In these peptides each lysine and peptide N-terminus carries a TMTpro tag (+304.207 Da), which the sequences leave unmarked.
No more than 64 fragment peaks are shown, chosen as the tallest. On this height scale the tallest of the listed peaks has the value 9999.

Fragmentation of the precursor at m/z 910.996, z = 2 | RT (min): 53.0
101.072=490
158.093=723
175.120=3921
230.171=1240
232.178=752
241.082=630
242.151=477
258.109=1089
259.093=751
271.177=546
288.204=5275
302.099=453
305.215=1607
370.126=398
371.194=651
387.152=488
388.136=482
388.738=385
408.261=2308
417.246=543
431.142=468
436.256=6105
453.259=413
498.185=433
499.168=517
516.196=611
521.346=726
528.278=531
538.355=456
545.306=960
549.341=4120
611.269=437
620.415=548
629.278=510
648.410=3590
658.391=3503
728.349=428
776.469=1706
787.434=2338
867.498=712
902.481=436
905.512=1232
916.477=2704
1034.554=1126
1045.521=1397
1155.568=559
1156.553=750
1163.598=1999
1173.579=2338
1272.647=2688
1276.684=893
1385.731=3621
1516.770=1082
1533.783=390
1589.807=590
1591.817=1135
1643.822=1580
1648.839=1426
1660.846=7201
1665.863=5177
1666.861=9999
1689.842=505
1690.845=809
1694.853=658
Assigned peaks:
175.120,y1+
288.204,y2+
417.246,y3+
545.306,y4+
658.391,y5+
787.434,y6+
916.477,y7+
1045.521,y8+
1173.579,y9+
1272.647,y10+
1385.731,y11+
436.256,b1+
549.341,b2+
648.410,b3+
776.469,b4+
905.512,b5+
1034.554,b6+
1163.598,b7+
1276.684,b8+
1533.783,b10+
158.093,y1-NH3+
271.177,y2-NH3+
528.278,y4-NH3+
1155.568,y9-H2O+
1156.553,y9-NH3+
1516.770,b10-NH3+
408.261,a1+
521.346,a2+
620.415,a3+
902.481,precursor-NH3++
241.082,int. EE-H2O
242.151,int. LQ
258.109,int. QE
259.093,int. EE
370.126,int. EEE-H2O
371.194,int. ELQ
387.152,int. QEE
388.136,int. EEE
516.196,int. QEEE
101.072,immonium Q
305.215,cleaved tag
Proposed peptides:
1) MLVQEEELQEIR | almost certain
Mods: only the fixed ones; Monoisotopic mass: 1819.9674 Da; Explained intensity: 65%; Neutral mass: 1819.977 Da; Residues the ladder does not order: none

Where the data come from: The sample was sourced from Mus musculus. The sample: run type: fraction series; material: liver; fraction: 22. Cleavage enzyme: trypsin. The fragmentation method was HCD, and the measurements were made on Orbitrap Exploris 480.